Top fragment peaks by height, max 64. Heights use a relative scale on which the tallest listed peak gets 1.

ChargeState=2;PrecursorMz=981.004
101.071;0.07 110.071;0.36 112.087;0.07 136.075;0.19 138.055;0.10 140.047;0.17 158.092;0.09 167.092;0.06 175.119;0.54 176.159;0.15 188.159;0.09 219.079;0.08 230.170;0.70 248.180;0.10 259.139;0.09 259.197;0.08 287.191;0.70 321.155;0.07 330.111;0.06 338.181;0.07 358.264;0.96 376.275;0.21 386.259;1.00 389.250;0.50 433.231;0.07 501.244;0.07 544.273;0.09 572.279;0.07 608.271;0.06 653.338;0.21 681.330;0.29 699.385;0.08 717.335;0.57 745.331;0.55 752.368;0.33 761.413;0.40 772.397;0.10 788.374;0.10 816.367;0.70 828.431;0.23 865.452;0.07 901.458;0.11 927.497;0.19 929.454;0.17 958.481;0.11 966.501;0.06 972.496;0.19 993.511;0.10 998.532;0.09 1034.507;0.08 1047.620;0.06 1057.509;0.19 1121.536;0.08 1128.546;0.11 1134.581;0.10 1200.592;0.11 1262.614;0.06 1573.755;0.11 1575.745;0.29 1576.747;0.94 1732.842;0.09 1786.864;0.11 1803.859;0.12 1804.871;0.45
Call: [+229.1629]-GVPSEQ[+0.9840]VASDAVSDLTR (confidence 0.99)
PTMs: a TMT 6/10/11-plex tag on the N-terminus and deamidation on Q6 | Elemental formula: C79[13C]4H138N21[15N]O32 | Cleavages seen: 9 of 16 | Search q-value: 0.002 | Taxon: Nematostella vectensis | Observed mass: 1959.993 Da
Peak annotations:
| m/z | ion |
|---|---|
| 386.259 | b2 |
| 358.264 | a2 |
| 287.191 | b1 |
| 230.170 | intact tag |
| 175.119 | y1 |
| 389.250 | y3 |
| 761.413 | y7 |
| 1575.745 | y15 |
| 828.431 | b6 |
| 927.497 | b7 |
| 972.496 | prec-NH3(2+) |
| 1200.592 | b10 |
| 788.374 | y15(2+) |
| 998.532 | b8 |
| 158.092 | y1-NH3 |
| 259.139 | y2-NH3 |
| 259.197 | a1 |
| 1034.507 | y10 |
| 699.385 | b5 |
| 112.087 | imm R-NH3 |
| 1262.614 | y12 |

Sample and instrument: The sample derives from Nematostella vectensis. Recorded for this sample: material: decellularized mesoglea (extracellular matrix). The protease here was trypsin. Measured on Q Exactive.